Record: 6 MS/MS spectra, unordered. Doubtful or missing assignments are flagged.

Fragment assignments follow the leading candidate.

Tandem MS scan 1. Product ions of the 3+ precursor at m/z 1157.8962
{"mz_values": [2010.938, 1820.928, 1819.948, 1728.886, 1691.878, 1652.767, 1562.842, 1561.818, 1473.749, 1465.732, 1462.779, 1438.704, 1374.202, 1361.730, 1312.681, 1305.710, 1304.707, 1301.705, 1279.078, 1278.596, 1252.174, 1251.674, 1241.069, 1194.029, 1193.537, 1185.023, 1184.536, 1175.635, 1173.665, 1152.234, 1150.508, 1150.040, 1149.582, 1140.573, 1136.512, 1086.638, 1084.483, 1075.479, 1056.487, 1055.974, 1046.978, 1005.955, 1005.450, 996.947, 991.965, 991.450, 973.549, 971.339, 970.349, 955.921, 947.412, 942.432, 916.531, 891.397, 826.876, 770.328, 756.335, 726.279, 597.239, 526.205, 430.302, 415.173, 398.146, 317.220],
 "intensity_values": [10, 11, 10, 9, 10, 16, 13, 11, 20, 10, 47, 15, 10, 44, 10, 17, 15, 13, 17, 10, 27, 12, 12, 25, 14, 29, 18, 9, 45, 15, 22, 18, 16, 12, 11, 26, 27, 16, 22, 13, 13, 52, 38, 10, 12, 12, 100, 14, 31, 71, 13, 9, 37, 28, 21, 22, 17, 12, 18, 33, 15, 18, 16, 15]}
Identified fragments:
y3 317.220
y4 430.302
y8 916.531
y9 973.549
y10 1086.638
y11 1173.665
y12 1304.707
y13 1361.730
y14 1462.779
y15 1561.818
y17 1819.948
y22++ 1251.674
y26++ 1473.749
b3 398.146
b4 526.205
b5 597.239
b6 726.279
b8 970.349
b12++ 770.328
b13 1652.767
b13++ 826.876
b14++ 891.397
b15++ 955.921
b16++ 1005.450
b17++ 1055.974
b18++ 1084.483
b20++ 1193.537
b22++ 1278.596
b15-NH3++ 947.412
b16-NH3++ 996.947
b17-H2O++ 1046.978
b18-H2O++ 1075.479
b20-H2O++ 1184.536
b20-NH3++ 1185.023
b21-H2O++ 1241.069
p-NH3+++ 1152.234
b16++ M+1 1005.955
b20++ M+1 1194.029
y22++ M+1 1252.174
y12 M+1 1305.710
First choice: YD[Dehydrated]HQAEEDLRNWIEEVTGMSIGPNFQLGLK - probable
Modified residues: dehydration on D2 | Chemical formula: C154H231N41O49S | Monoisotopic mass: 3470.6565 Da | Precursor error: +3.0 ppm | Source protein: Calponin-3 (CNN3, Q15417) | Precursor neutral mass: 3470.667 Da

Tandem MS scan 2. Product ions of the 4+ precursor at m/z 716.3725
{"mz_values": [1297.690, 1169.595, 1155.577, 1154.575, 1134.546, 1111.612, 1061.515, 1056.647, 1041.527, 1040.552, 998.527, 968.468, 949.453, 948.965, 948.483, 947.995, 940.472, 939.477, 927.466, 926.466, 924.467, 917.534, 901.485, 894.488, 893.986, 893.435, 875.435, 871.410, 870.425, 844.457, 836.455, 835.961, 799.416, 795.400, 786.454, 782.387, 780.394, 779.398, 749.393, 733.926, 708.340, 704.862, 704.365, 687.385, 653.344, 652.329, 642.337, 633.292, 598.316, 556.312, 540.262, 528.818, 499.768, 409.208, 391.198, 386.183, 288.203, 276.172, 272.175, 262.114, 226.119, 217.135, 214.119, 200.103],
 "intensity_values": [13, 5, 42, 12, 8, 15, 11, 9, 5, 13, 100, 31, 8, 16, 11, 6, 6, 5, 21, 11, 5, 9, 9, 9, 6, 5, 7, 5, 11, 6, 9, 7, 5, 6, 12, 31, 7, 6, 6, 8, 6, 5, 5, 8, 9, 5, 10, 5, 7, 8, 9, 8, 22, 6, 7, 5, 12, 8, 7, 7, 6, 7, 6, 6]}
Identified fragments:
y6 687.385
y7 786.454
y8 901.485
y9 998.527
y9++ 499.768
y10 1111.612
y10++ 556.312
y11 1297.690
y14++ 799.416
b5 540.262
b6 653.344
b7 782.387
b8 968.468
y12-NH3++ 704.862
b10-H2O 1134.546
b16-NH3++ 924.467
a8 940.472
internal-AQ 200.103
internal-AQW 386.183
internal-PSLTAQ 598.316
First choice: VMTHALEWPSLTAQWLPDVTRPEGK - probable
Modified residues: none | Chemical formula: C130H200N34O37S | Monoisotopic mass: 2861.4534 Da | Precursor error: +2.6 ppm | Source protein: Histone-binding protein RBBP4 (RBBP4, Q09028) | Precursor neutral mass: 2861.461 Da

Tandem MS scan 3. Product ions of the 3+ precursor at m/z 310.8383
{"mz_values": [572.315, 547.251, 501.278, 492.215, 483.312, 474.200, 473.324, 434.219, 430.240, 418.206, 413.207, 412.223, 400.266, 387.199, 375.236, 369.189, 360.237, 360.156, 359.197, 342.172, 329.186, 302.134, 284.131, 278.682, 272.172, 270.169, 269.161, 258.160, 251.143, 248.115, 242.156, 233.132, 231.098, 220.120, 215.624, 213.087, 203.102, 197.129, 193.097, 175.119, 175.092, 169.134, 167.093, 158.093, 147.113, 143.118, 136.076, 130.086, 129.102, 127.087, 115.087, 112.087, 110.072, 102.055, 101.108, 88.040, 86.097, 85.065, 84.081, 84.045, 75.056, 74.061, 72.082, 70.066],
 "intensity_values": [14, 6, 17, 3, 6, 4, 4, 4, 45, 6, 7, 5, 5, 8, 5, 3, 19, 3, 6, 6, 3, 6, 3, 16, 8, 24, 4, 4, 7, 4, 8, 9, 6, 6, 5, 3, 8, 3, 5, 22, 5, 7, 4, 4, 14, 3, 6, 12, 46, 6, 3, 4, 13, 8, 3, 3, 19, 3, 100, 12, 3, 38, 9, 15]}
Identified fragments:
y1 175.119
y2 258.160
y4 430.240
y4++ 215.624
y5 501.278
y5++ 251.143
b3 359.197
b6 572.315
y1-NH3 158.093
b3-NH3 342.172
b4-H2O 412.223
b4-NH3 413.207
a1 101.108
internal-TEA 302.134
imm(T) 74.061
imm(E-H2O) 84.045
imm(K-NH3) 84.081
imm(E) 102.055
imm(R-NH3) 112.087
First choice: KTEAAATT[Dehydrated]R - likely or KTEAAAT[Dehydrated]TR - unlikely
Same sequence; the site is what is uncertain.
Source protein: Microtubule-associated protein 4 (MAP4, P27816) | Precursor neutral mass: 929.493 Da

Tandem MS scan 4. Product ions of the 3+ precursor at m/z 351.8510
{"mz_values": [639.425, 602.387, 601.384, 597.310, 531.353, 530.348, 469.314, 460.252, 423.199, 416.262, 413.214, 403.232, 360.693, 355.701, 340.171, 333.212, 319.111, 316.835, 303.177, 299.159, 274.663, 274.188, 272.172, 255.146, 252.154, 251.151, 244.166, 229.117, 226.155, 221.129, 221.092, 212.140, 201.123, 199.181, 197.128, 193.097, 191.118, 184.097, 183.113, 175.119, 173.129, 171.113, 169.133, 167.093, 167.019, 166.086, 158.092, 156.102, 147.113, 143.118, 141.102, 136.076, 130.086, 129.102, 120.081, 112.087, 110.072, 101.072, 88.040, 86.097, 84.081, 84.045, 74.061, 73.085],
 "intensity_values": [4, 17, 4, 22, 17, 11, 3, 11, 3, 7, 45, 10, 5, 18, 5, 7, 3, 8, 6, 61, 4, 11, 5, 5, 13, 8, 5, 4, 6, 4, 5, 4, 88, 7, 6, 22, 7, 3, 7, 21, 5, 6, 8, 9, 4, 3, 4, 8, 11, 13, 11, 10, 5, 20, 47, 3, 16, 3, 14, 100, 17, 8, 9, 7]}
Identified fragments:
y1 175.119
y2 274.188
y3 403.232
y4 597.310
y4++ 299.159
y5++ 355.701
y6++ 413.214
b2 229.117
y1-NH3 158.092
a1 88.040
a2 201.123
internal-DIH[Carbamidomethyl] 423.199
imm(E-H2O) 84.045
imm(L/I) 86.097
imm(H) 110.072
imm(R-NH3) 112.087
First choice: DIDIH[Carbamidomethyl]EVR - possible or DIDIHE[Carbamidomethyl]VR - unlikely
Same sequence; the site is what is uncertain.
Precursor neutral mass: 1052.531 Da

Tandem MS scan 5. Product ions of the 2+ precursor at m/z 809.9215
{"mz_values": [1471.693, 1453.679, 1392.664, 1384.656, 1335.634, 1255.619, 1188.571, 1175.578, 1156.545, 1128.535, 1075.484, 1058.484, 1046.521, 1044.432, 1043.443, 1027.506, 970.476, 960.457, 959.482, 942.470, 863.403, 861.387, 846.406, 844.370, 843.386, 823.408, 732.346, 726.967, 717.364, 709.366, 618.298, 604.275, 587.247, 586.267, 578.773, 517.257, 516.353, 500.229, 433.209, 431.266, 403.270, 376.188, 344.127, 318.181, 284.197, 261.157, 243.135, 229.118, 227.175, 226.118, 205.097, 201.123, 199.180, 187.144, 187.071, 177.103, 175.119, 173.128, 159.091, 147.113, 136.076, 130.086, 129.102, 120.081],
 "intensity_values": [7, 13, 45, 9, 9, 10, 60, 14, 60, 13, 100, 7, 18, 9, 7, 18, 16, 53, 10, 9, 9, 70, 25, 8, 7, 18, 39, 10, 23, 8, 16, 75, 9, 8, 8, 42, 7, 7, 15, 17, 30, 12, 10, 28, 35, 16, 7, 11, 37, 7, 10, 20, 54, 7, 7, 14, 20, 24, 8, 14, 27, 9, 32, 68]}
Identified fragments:
y1 175.119
y4 517.257
y5 618.298
y6 732.346
y7 861.387
y8 960.457
y9 1075.484
y10 1188.571
y11 1335.634
y12 1392.664
b2 227.175
b3 284.197
b4 431.266
y4-NH3 500.229
y7-H2O 843.386
y7-NH3 844.370
a2 199.180
a4 403.270
internal-GF-CO 177.103
internal-LD-CO 201.123
internal-GF 205.097
internal-LD 229.118
internal-LGF 318.181
internal-FLD 376.188
internal-GFLD 433.209
imm(F) 120.081
First choice: LLGFLDVENTPC[Propionamide]AR - likely
Precursor neutral mass: 1617.828 Da

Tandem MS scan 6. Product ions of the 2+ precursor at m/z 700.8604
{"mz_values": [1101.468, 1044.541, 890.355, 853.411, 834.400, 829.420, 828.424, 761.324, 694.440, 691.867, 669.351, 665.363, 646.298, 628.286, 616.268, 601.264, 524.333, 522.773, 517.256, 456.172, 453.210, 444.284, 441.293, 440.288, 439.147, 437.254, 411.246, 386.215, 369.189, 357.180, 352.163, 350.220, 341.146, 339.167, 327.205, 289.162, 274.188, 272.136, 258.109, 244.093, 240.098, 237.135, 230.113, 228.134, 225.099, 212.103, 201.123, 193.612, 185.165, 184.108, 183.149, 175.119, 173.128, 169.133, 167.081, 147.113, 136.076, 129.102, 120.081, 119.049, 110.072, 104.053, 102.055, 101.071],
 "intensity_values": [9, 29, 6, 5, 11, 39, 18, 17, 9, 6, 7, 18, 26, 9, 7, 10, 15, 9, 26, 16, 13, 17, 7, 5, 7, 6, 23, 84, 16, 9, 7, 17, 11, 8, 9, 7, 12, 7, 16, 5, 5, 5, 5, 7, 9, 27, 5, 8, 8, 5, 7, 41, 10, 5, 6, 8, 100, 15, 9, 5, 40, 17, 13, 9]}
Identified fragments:
y1 147.113
y4 444.284
y7 834.400
y9 1044.541
y9++ 522.773
b2 258.109
b3 357.180
y1-H2O 129.102
b2-H2O 240.098
b3-H2O 339.167
a1 101.071
a2 230.113
imm(E) 102.055
First choice: QEVPIC[Propionamide]TDPISK - possible
Precursor neutral mass: 1399.706 Da

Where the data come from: Source species: Homo sapiens. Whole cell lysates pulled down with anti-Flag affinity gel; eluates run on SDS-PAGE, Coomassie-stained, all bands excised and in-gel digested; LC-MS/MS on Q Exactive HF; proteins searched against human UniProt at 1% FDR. The peptides come from proteins digested with trypsin. Precursors were fragmented using HCD; instrument: Q Exactive HF.